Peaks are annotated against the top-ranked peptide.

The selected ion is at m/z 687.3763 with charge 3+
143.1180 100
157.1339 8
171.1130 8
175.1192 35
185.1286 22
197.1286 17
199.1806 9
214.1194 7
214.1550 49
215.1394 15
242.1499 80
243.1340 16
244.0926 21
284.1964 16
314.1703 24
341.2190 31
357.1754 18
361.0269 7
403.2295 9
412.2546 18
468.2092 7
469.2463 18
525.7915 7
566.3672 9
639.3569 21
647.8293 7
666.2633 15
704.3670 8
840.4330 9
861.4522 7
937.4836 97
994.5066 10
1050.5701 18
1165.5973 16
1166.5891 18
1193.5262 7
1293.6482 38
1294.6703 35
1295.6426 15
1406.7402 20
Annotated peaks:
* 175.1192 = y1 +R
* 403.2295 = y3 +ID
* 639.3569 = y5 +HV
* 840.4330 = y7 +SN
* 937.4836 = y8 +P
* 469.2463 = y8++
* 1050.5701 = y9 +L
* 525.7915 = y9++
* 1165.5973 = y10 +D
* 1293.6482 = y12 +GA
* 1406.7402 = y13 +I
* 171.1130 = b1 +[+57.0215]-I
* 242.1499 = b2 +A
* 341.2190 = b3 +V
* 412.2546 = b4 +A
* 143.1180 = a1
* 214.1550 = a2
* 157.1339 = AL-CO internal
* 185.1286 = AL internal
* 215.1394 = LE-CO internal
* 243.1340 = LE internal
* 244.0926 = GAD internal
* 284.1964 = VAL internal
* 314.1703 = ALE internal
* 357.1754 = IGAD internal
Proposed peptide: [+57.0215]-IAVALEIGADLPSNHVIDR
Probability: 0.85
PTMs: carbamidomethylation on the N-terminus
Formula: C90H150N26O29
Calculated mass: 2059.1062 Da
Intensity explained: 80%
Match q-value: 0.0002
Organism: Homo sapiens
Neutral mass: 2059.107 Da
Residues the ladder does not order: L5-E6, G8-A9, S13-N14, H15-V16, I17-D18

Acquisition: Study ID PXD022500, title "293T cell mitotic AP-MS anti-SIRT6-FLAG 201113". The sample was sourced from Homo sapiens. Paclitaxel-arrested 293T cells lysed, anti-FLAG immunoprecipitation, SDS-PAGE, in-gel tryptic digestion; nano-LC C18 120 min gradient, Q Exactive HF-X DDA, ion trap CID MS/MS; Sequest HT/Proteome Discoverer and SAINT scoring. The sample: strain: HEK293T; material: cells; treatment: paclitaxel (mitotic arrest); time: mitosis; medium: DMEM with 10% fetal bovine serum; extract: anti-FLAG immunoprecipitation, in-gel digest. Proteins were digested with trypsin. Dissociation method: HCD.